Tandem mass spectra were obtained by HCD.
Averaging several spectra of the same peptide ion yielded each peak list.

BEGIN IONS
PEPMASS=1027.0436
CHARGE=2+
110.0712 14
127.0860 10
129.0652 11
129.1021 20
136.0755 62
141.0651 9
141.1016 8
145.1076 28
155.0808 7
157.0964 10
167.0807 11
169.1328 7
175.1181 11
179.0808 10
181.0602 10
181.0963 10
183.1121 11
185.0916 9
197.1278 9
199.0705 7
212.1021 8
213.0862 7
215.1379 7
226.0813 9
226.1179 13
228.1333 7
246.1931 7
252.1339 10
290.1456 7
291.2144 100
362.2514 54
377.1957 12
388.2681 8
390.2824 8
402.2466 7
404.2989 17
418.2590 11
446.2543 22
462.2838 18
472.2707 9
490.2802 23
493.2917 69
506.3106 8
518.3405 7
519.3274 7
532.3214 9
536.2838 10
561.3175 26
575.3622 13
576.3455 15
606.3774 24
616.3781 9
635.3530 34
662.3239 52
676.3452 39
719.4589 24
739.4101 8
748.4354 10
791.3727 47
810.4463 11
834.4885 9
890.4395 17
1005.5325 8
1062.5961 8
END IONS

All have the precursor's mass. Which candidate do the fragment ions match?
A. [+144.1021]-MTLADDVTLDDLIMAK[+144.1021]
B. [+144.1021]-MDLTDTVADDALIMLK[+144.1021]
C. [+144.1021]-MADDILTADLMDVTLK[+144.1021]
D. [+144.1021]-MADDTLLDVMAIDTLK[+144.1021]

The peptide is [+144.1021]-MTLADDVTLDDLIMAK[+144.1021] (A). Count the b and y ions that match: 13 for A, 3 for B, 3 for C and 3 for D.

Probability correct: 99%
Explained peaks: 145.11 whole tag, 197.13 internal TL-18, 215.14 internal TL, 291.21 y1, 362.25 y2, 377.20 b2, 462.28 a3, 472.27 b3-18, 490.28 b3, 493.29 y3, 561.32 b4, 606.38 y4, 676.35 b5, 719.46 y5, 791.37 b6, 834.49 y6, 890.44 b7, 1062.60 y8